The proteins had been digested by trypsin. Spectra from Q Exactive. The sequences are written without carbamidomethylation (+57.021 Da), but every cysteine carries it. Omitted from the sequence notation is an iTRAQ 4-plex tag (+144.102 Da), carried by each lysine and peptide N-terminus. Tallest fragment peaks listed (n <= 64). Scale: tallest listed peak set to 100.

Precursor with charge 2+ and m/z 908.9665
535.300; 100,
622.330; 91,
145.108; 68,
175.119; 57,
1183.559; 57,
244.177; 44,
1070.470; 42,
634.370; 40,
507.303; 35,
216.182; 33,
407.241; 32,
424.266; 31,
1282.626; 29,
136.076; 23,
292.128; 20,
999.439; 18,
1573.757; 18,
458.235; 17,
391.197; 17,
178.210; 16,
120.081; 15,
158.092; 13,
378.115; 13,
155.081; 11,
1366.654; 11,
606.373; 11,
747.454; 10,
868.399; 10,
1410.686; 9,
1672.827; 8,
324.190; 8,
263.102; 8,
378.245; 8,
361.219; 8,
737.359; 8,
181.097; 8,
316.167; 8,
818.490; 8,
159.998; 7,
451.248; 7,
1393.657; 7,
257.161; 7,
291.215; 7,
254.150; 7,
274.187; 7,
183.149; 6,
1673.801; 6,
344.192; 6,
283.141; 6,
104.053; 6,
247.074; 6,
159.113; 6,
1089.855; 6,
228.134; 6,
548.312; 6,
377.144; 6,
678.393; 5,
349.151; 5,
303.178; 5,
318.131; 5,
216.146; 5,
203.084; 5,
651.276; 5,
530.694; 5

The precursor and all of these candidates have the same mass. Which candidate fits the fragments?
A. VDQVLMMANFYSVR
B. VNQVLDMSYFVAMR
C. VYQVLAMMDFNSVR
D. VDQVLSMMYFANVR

It's C: VYQVLAMMDFNSVR. b and y ions matched: 5 for A, 3 for B, 18 for C and 4 for D.

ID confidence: 0.99
What each peak is:
  175.12 y1
  274.19 y2
  361.22 y3
  622.33 y5
  737.36 y6
  868.40 y7
  999.44 y8
  1070.47 y9
  1183.56 y10
  1282.63 y11
  1410.69 y12
  1573.76 y13
  244.18 b1
  407.24 b2
  535.30 b3
  634.37 b4
  747.45 b5
  818.49 b6
  158.09 y1-17
  257.16 y2-17
  344.19 y3-17
  458.24 y4-17
  1393.66 y12-17
  216.18 a1
  507.30 a3
  606.37 a4
  203.08 int. AM
  228.13 int. QV
  247.07 int. MD
  263.10 int. DF
  292.13 int. YQ
  316.17 int. LAM
  349.15 int. FNS
  377.14 int. DFN
  378.12 int. MMD
  391.20 int. YQV
  104.05 M immonium
  120.08 F immonium
  136.08 Y immonium
  145.11 tag ion